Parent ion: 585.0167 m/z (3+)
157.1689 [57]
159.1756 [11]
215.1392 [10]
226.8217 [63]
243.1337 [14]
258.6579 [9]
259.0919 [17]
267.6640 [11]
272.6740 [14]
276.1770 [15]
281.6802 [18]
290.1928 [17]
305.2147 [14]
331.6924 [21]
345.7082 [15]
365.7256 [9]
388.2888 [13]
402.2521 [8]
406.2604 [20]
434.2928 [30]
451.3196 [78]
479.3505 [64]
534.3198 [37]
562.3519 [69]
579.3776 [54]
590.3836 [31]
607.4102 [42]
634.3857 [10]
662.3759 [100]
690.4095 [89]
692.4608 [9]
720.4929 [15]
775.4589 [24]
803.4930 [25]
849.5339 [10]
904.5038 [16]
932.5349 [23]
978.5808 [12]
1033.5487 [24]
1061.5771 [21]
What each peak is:
- 305.2147: cleaved tag
- 406.2604: a1
- 434.2928: y1-NH3
- 451.3196: y1
- 590.3836: y2-NH3
- 607.4102: y2
- 634.3857: a3
- 662.3759: b3
- 720.4929: y3
- 775.4589: b4
- 849.5339: y4
- 904.5038: b5
- 978.5808: y5
- 1033.5487: b6
Call: (tmtpro)-EQ(deam)VLEEIRK(tmtpro) - 95%
Mods: a TMTpro tag on the N-terminus, deamidation on Q2 and a TMTpro tag on K9
Theoretical neutral mass: 1752.0278 Da
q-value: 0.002
Protein match: Cation efflux system protein, AcrB/AcrD/AcrF family protein (Bd2226, Q6ML00)
Residues: 602-610
Taxon: Bdellovibrio bacteriovorus
Measured neutral mass: 1752.028 Da
Order not shown by the fragments: E1-V3

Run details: Digestion: trypsin. MS used: Orbitrap Fusion Lumos.